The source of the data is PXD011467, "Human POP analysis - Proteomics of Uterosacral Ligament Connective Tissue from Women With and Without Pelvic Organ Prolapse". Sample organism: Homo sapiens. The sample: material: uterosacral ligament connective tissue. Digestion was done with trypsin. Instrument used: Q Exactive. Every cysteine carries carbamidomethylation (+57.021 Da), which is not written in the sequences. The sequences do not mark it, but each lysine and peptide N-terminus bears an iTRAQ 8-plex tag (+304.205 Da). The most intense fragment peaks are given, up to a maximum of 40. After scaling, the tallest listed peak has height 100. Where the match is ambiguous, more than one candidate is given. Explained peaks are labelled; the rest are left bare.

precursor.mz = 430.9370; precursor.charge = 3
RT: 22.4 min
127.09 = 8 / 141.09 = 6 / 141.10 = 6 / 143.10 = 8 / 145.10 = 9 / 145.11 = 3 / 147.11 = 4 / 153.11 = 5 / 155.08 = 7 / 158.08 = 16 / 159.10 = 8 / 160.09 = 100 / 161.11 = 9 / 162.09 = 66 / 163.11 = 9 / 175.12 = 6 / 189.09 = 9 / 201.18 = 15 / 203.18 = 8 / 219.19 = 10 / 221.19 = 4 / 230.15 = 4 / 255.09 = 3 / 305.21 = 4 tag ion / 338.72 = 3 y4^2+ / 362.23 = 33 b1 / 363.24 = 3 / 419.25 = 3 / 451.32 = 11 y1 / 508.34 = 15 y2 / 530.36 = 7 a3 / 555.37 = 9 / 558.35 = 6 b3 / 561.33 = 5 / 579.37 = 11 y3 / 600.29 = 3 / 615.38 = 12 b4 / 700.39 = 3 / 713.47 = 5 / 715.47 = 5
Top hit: GPVGPAGK, near certain, 99%
Elemental formula: C44[13C]14H99N15[15N]2O15
Precursor mass error: -2.0 ppm
Precursor neutral mass: 1289.789 Da
Termini: one end was not made by the enzyme
Order not shown by the fragments: P2-V3